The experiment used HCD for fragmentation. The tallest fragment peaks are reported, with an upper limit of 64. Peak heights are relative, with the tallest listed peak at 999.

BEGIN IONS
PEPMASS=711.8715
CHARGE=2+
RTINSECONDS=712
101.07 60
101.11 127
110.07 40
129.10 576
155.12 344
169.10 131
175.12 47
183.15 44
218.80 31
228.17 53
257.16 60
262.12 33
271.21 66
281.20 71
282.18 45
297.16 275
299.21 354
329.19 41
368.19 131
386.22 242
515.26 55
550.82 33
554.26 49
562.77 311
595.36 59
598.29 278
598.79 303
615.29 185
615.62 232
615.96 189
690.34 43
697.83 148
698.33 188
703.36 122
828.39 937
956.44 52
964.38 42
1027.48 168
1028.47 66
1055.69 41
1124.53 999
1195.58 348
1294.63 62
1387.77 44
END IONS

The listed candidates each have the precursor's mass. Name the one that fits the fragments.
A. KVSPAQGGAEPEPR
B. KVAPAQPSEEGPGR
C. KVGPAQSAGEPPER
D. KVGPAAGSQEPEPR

B, which is KVAPAQPSEEGPGR.

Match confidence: 99%
Assignments:
101.07  Q immonium
101.11  a1
169.10  internal AP
175.12  y1
228.17  b2
271.21  a3
281.20  b3-H2O
282.18  b3-NH3
297.16  internal PAQ
299.21  b3
329.19  y3
368.19  internal APAQ
386.22  y4
515.26  y5
554.26  y11-NH3++
562.77  y11++
595.36  b6
598.29  y12++
598.79  y12++ M+1
703.36  prec-NH3++
828.39  y8
956.44  y9
1027.48  y10
1124.53  y11
1195.58  y12
1294.63  y13